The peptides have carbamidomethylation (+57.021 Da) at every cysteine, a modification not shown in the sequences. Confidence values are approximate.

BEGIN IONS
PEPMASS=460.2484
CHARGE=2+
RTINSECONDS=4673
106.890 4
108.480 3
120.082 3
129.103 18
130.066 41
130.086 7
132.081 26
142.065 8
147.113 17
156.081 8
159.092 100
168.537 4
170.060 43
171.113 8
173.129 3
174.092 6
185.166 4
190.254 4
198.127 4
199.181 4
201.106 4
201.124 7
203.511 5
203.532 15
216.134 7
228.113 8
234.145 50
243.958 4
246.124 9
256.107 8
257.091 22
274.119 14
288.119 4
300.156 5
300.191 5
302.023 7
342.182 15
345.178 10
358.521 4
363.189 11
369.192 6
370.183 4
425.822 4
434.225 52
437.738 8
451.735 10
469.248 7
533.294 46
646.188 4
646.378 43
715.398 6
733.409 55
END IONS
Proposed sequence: WSIVAESK
Reliability: 99%
Could also be: none
PTMs: none
Chemical formula: C42H66N10O13
Theoretical neutral mass: 918.4811 Da
Error: +1.3 ppm
Bonds covered: 7 of 7
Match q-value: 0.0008
Source protein: Titin (TTN, Q8WZ42)
Species: Homo sapiens
Annotated peaks: 147.113 [y1], 234.145 [y2], 363.189 [y3], 434.225 [y4], 533.294 [y5], 646.378 [y6], 733.409 [y7], 274.119 [b2], 129.103 [y1-H2O], 130.086 [y1-NH3], 216.134 [y2-H2O], 345.178 [y3-H2O], 715.398 [y7-H2O], 256.107 [b2-H2O], 369.192 [b3-H2O], 246.124 [a2], 451.735 [prec-NH3²⁺], 171.113 [internal-VA], 173.129 [internal-SI-CO], 201.124 [internal-SI], 288.119 [internal-AES], 300.156 [internal-VAE], 300.191 [internal-SIV], 159.092 [imm W]

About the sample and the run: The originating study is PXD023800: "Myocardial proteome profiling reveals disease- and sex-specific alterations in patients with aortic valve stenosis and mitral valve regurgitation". Organism of origin: Homo sapiens. Sample details: run type: pooled QC; method: Q Exactive HF-X, label-free data-dependent acquisition, unfractionated. For digestion, trypsin was used. The fragments were produced by HCD.